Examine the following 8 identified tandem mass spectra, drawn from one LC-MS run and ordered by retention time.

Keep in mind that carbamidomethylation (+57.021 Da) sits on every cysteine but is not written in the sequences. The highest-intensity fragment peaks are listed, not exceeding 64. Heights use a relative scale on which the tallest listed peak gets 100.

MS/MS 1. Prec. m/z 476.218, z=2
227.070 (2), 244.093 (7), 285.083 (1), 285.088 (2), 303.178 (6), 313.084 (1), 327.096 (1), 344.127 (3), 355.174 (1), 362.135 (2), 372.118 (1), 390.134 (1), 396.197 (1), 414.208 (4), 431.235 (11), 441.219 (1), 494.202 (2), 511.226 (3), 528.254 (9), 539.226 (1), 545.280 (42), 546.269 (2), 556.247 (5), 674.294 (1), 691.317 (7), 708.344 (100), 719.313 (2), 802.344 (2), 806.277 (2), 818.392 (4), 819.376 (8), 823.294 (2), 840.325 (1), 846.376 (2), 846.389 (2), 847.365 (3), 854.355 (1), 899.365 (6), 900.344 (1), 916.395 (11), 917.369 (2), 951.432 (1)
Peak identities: 303.178 (y2+), 431.235 (y3+), 545.280 (y4+), 708.344 (y5+), 244.093 (b2+), 414.208 (y3-NH3+), 528.254 (y4-NH3+), 691.317 (y5-NH3+), 819.376 (y6-NH3+), 227.070 (b2-NH3+), 390.134 (b3-NH3+), 951.432 (p+)
Peptide call: DQYNQQR
Posterior probability: 99%
Bond coverage: 4 of 6

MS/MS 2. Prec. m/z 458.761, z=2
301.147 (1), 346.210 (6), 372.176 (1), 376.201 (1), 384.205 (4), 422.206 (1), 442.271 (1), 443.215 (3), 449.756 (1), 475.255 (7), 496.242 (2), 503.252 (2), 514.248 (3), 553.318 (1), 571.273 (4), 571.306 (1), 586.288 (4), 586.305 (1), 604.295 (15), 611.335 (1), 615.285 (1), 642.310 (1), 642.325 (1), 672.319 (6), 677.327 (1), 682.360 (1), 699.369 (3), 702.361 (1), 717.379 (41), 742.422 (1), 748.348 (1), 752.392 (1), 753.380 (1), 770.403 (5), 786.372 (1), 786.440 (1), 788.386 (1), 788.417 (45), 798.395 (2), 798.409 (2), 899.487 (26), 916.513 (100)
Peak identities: 346.210 (y4+), 475.255 (y5+), 604.295 (y6+), 717.379 (y7+), 788.417 (y8+), 442.271 (b4+), 571.306 (b5+), 699.369 (b7+), 770.403 (b8+), 586.288 (y6-H2O+), 752.392 (b8-H2O+), 753.380 (b8-NH3+), 449.756 (p-H2O++), 916.513 (p+), 372.176 (int. LEE), 443.215 (int. ALEE)
Peptide call: KALEEAGAK
Posterior probability: 99%
Bond coverage: 7 of 8

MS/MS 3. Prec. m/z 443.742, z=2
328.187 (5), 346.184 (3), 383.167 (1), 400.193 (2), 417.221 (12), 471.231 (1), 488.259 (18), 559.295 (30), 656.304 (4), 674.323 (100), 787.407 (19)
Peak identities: 346.184 (y3+), 417.221 (y4+), 488.259 (y5+), 559.295 (y6+), 674.323 (y7+), 787.407 (y8+), 328.187 (b3+), 400.193 (y4-NH3+), 471.231 (y5-NH3+)
Peptide call: VLDAAAGNR
Posterior probability: 99%
Bond coverage: 6 of 8

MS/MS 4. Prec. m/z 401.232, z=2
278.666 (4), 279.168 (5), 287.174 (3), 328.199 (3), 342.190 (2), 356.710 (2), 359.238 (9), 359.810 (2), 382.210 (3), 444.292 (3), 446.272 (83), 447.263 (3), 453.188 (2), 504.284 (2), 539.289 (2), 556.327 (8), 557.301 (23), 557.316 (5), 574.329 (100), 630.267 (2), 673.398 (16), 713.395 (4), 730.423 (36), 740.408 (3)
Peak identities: 359.238 (y3+), 446.272 (y4+), 574.329 (y5+), 673.398 (y6+), 730.423 (y7+), 556.327 (y5-H2O+), 557.301 (y5-NH3+), 278.666 (y5-H2O++), 328.199 (y6-H2O++), 713.395 (y7-NH3+), 356.710 (y7-H2O++), 539.289 (b6-NH3+)
Peptide call: AGVQSIAR
Posterior probability: 99%
Bond coverage: 5 of 7

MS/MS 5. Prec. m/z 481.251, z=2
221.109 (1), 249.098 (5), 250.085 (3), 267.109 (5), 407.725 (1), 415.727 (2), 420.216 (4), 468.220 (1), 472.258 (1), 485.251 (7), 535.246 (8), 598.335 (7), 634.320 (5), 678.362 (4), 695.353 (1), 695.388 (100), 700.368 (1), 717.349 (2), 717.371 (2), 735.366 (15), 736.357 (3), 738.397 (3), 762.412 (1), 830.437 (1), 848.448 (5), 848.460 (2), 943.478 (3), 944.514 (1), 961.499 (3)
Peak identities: 485.251 (y3+), 598.335 (y4+), 695.388 (y5+), 267.109 (b2+), 468.220 (y3-NH3+), 678.362 (y5-NH3+), 249.098 (b2-H2O+)
Peptide call: EHPIYFR
Posterior probability: 90%
Bond coverage: 3 of 6

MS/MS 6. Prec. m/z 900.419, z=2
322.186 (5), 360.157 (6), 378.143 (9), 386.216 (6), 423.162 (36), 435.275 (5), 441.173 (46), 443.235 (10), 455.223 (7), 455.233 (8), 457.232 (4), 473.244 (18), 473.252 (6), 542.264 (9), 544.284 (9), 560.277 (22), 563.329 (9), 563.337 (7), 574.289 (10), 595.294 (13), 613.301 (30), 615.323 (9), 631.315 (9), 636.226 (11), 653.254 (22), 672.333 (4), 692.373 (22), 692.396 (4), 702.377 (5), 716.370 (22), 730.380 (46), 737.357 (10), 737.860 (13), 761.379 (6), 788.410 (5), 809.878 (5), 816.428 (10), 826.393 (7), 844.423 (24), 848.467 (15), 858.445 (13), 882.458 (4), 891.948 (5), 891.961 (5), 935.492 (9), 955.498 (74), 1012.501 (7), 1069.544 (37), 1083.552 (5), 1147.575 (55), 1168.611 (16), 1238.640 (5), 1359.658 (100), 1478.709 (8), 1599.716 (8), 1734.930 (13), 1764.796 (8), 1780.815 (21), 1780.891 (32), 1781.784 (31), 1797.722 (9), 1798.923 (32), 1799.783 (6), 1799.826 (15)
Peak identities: 322.186 (y2+), 435.275 (y3+), 563.329 (y4+), 692.373 (y5+), 848.467 (y7+), 935.492 (y8+), 1147.575 (y10+), 574.289 (y10++), 1359.658 (y12+), 737.357 (y13++), 441.173 (b5+), 653.254 (b7+), 1599.716 (y15-H2O+), 423.162 (b5-H2O+), 636.226 (b7-NH3+), 1799.826 (p+), 737.860 (y13++ isotope)
Peptide call: [Gln->pyro-Glu]-QAGSNPDPDSGVEQIFR
Posterior probability: 99%
Bond coverage: 9 of 16

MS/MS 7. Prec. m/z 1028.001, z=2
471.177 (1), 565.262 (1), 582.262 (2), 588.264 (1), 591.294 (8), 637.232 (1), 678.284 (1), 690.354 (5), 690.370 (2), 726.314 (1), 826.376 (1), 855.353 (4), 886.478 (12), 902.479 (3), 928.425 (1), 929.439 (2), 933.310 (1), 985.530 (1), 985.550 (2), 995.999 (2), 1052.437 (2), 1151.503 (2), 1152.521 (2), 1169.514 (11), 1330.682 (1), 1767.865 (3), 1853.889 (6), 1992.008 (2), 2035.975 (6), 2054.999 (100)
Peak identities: 591.294 (y5+), 690.354 (y6+), 886.478 (y8+), 985.550 (y9+), 1767.865 (y16+), 582.262 (b5+), 726.314 (b7+), 855.353 (b8+), 1169.514 (b11+), 1052.437 (b10-H2O+), 1151.503 (b11-H2O+), 995.999 (p-CH4SO++), 2054.999 (p+)
Peptide call: TVSFM[Oxidation]GSESQVPVVGLMDR
Posterior probability: 90%
Bond coverage: 8 of 18

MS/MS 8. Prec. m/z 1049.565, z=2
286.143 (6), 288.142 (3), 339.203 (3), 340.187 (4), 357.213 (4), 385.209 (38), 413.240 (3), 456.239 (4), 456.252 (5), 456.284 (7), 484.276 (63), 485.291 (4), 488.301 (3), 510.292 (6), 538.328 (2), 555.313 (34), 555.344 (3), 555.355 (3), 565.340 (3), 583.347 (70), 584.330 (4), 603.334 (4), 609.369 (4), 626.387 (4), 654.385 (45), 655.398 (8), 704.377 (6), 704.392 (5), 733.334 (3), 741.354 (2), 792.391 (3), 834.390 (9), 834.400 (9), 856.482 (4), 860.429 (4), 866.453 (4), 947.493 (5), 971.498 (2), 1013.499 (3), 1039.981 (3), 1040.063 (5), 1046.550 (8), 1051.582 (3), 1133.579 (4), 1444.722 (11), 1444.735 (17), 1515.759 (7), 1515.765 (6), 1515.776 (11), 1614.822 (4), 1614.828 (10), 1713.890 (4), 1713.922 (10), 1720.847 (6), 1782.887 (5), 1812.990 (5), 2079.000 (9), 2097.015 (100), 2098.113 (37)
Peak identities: 488.301 (y4+), 603.334 (y5+), 704.377 (y6+), 1046.550 (y9+), 1133.579 (y10+), 1444.735 (y13+), 1515.765 (y14+), 1614.828 (y15+), 1713.890 (y16+), 1812.990 (y17+), 286.143 (b3+), 385.209 (b4+), 484.276 (b5+), 583.347 (b6+), 654.385 (b7+), 866.453 (b9+), 357.213 (y3-H2O+), 565.340 (b6-H2O+), 456.284 (a5+), 626.387 (a7+), 2098.113 (p+), 413.240 (int. DVVV)
Peptide call: ADVVVVAPDVSGWVTDLEVK
Posterior probability: 99%
Bond coverage: 11 of 19

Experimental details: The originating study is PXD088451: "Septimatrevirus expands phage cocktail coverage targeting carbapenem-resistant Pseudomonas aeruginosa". Digest: trypsin. The spectra were recorded on timsTOF HT.